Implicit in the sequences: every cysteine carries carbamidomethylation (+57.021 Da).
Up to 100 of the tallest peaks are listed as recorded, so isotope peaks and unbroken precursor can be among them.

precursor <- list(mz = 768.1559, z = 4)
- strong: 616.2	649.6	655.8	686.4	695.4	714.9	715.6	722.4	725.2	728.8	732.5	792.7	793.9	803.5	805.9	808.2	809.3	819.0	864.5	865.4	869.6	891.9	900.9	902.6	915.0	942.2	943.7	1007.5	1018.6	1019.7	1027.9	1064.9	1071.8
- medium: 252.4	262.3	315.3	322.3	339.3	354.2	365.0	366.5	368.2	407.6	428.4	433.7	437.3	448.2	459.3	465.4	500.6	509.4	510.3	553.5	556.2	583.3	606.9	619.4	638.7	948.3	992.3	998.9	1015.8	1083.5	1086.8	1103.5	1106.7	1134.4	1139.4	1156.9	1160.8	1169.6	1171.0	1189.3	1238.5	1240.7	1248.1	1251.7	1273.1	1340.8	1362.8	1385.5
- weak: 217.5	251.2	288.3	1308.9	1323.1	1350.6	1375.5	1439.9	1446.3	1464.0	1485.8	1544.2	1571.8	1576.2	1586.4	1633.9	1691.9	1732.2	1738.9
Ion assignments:
322.3,y2
459.3,y3
619.4,y4
732.5,y5
803.5,y6
902.6,y7
1015.8,y8
1086.8,y9
714.9,y13(2+)
808.2,y15(2+)
864.5,y16(2+)
1007.5,y19(2+)
1064.9,y20(2+)
793.9,y22(3+)
915.0,y25(3+)
1485.8,y27(2+)
465.4,b4
728.8,b13(2+)
900.9,b17(2+)
638.7,b18(3+)
1027.9,b20(2+)
1134.4,b22(2+)
1169.6,b23(2+)
1340.8,y12-NH3
1362.8,y25-H2O(2+)
948.3,b18-H2O(2+)
1160.8,b23-H2O(2+)
437.3,a4
Proposed sequence: VDLHLLNHDGN(+0.98)IIDAASIAAIVALCHFR
Confidence: 0.70
Close rivals: VDLHLLN(+0.98)HDGNIIDAASIAAIVALCHFR 0.20
Protein: Exosome complex component RRP45 (EXOSC9, Q06265)

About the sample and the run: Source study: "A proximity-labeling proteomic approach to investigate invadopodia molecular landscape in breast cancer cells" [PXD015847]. The sample under study is from Homo sapiens. Conditions of this sample: strain: MDA-MB-231; material: cells; extract: avidin pulldown of biotinylated proteins. The peptides result from digestion with trypsin. Mass spectrometer used: LTQ Orbitrap Velos. Fragment tolerance: 0.5 m/z.